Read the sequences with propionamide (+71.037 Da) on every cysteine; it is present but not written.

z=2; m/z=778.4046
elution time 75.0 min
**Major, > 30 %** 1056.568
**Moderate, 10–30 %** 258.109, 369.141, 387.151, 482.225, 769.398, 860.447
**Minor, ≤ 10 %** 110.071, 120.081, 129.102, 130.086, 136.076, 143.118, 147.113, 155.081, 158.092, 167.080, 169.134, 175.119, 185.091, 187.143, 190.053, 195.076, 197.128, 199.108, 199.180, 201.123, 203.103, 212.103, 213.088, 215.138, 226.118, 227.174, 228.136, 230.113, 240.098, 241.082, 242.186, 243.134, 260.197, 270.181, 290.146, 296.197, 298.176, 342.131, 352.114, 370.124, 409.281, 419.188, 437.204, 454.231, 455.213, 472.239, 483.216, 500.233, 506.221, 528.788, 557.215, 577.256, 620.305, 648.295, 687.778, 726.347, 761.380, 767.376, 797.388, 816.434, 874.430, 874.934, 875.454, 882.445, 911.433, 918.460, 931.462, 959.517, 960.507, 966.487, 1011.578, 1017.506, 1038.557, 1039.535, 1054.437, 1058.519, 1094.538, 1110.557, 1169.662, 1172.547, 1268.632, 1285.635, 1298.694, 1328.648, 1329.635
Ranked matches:
  QEEIPVVIAASEDR [firm, 99%]
Mods: none; Molecular formula: C66H110N18O25; Monoisotopic mass: 1554.7890 Da; Matched intensity: 71%; Cleavages seen: 12 of 13; Protein match: Glycosyltransferase 8 domain-containing protein 1 (GLT8D1, Q68CQ7); Observed mass: 1554.795 Da; Order not shown by the fragments: Q1-E2
Annotation:
| m/z | ion |
|---|---|
| 175.119 | y1+ |
| 290.146 | y2+ |
| 419.188 | y3+ |
| 506.221 | y4+ |
| 577.256 | y5+ |
| 648.295 | y6+ |
| 761.380 | y7+ |
| 860.447 | y8+ |
| 959.517 | y9+ |
| 1056.568 | y10+ |
| 528.788 | y10++ |
| 1169.662 | y11+ |
| 1298.694 | y12+ |
| 258.109 | b2+ |
| 387.151 | b3+ |
| 500.233 | b4+ |
| 158.092 | y1-NH3+ |
| 1038.557 | y10-H2O+ |
| 1039.535 | y10-NH3+ |
| 240.098 | b2-H2O+ |
| 241.082 | b2-NH3+ |
| 369.141 | b3-H2O+ |
| 370.124 | b3-NH3+ |
| 482.225 | b4-H2O+ |
| 230.113 | a2+ |
| 472.239 | a4+ |
| 769.398 | parent-H2O++ |
| 169.134 | int(PV-CO) |
| 197.128 | int(PV) |
| 215.138 | int(EI-CO) |
| 243.134 | int(EI) |
| 296.197 | int(PVV) |
| 409.281 | int(IPVV) |

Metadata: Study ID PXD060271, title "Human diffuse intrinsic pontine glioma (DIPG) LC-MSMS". The sample material stems from Homo sapiens. The digest was prepared with trypsin. Run on Q Exactive HF, fragmented with HCD.